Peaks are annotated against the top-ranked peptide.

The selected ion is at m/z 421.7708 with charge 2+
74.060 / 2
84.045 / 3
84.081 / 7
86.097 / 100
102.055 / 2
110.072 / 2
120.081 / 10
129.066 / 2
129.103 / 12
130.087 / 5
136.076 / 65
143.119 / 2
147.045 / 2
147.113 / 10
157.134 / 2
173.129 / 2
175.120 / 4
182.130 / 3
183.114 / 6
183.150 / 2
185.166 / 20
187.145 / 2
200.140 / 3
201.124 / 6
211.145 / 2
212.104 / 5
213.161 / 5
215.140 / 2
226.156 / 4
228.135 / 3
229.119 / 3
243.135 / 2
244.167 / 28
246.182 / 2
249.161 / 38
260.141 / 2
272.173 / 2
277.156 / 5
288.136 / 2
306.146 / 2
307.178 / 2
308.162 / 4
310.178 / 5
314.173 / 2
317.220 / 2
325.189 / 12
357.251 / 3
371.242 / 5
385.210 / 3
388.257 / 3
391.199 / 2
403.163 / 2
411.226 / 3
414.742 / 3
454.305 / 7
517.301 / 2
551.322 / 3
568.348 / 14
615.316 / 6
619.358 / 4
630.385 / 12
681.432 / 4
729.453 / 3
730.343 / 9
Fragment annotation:
147.113  y1
317.220  y3
388.257  y4
517.301  y5
630.385  y6
729.453  y7
213.161  b2
129.103  y1-H2O
130.087  y1-NH3
200.140  y2-H2O
201.124  y2-NH3
185.166  a2
314.173  internal LEA
84.045  Imm-E-H2O
84.081  Imm-K-NH3
86.097  Imm-L/I
102.055  Imm-E
Call: LVLEAVAK, firm, 98%
Modifications: none
Calculated monoisotopic mass: 841.5273 Da
Bond coverage: 6 of 7
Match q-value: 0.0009
Neutral mass: 841.527 Da
Likely co-fragmented peptide: YINPLPK/2 at m/z 422.75, with y2 244.167, b2 277.156, y3 357.251, b3 391.199, y4 454.305, y5 568.348, y6 681.432

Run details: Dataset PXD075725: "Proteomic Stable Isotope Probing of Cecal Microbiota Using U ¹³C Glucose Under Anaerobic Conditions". Sample conditions: organism: mouse cecal microbiota; treatment: 100% U-13C glucose labelling; medium: deoxygenated M9 medium with 0.3 g/L sodium thioglycolate; setting: anaerobic incubation. enzyme=trypsin. Instrument used: Orbitrap Fusion Lumos. Fragmentation used: HCD.